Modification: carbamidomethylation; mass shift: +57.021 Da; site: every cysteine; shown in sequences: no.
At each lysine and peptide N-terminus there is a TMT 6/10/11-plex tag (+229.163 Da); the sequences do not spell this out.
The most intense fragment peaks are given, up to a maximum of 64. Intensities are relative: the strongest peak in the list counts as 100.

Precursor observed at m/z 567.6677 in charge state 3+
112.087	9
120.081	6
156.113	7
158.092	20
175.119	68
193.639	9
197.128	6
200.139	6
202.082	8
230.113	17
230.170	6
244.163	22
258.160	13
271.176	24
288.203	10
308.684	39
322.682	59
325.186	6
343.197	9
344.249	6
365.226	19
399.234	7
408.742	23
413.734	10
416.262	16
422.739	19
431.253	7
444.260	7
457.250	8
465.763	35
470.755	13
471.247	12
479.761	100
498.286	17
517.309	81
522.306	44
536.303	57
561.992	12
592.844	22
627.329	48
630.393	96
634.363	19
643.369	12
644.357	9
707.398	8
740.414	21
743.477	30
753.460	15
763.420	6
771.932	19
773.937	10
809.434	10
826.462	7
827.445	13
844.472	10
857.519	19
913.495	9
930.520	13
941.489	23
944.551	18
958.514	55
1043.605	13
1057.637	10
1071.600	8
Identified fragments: y1 +R (175.119), y2 +L (288.203), y3 +Q (416.262), y4 +T (517.309), y5 +L (630.393), y6 +I (743.477), y7 +N (857.519), y8 +S (944.551), y9 +L (1057.637), b1^2+ +R (193.639), b2^2+ +E (258.160), b3 +E (644.357), b3^2+ (322.682), b5 +LS (844.472), b5^2+ (422.739), b6 +N (958.514), b6^2+ (479.761), b7 +I (1071.600), b7^2+ (536.303), b8^2+ +L (592.844), b9^2+ +T (643.369), b10^2+ +Q (707.398), y1-17 (158.092), y2-17 (271.176), y3-17 (399.234), b2-17 (498.286), b3-17 (627.329), b4-17 (740.414), b5-18 (826.462), b5-17 (827.445), b5-18^2+ (413.734), b6-17 (941.489), b6-18^2+ (470.755), b6-17^2+ (471.247), b9-18^2+ (634.363), a6 (930.520), a7 (1043.605), precursor-17^3+ (561.992), SN internal (202.082), TQ internal (230.113), LTQ-18 internal (325.186), LTQ internal (343.197), immonium R-17 (112.087), tag ion (230.170)
Proposed peptides:
#1 REELSNILTQLR (confidence 99%)
Modified residues: only the fixed ones; Molecular formula: C70[13C]4H130N21[15N]O23; Share of listed intensity explained: 78%; Bond coverage: 11 of 11; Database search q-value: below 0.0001; Protein: Large ribosomal subunit protein eL36 (RpL36, P49630); Protein's organism: Drosophila melanogaster; Measured neutral mass: 1699.981 Da

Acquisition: The material is from Drosophila melanogaster. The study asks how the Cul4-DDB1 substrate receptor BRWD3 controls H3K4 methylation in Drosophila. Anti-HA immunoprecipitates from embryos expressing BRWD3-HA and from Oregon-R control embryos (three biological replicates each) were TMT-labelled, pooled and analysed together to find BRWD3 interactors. Conditions of this sample: material: embryos; time: 18-24 h after egg laying; extract: anti-HA immunoprecipitation; mixed conditions: BRWD3-HA IP and Oregon-R control IP, 3 replicates each. The proteins underwent trypsin digestion. Fragmentation: HCD; instrument: Orbitrap Fusion.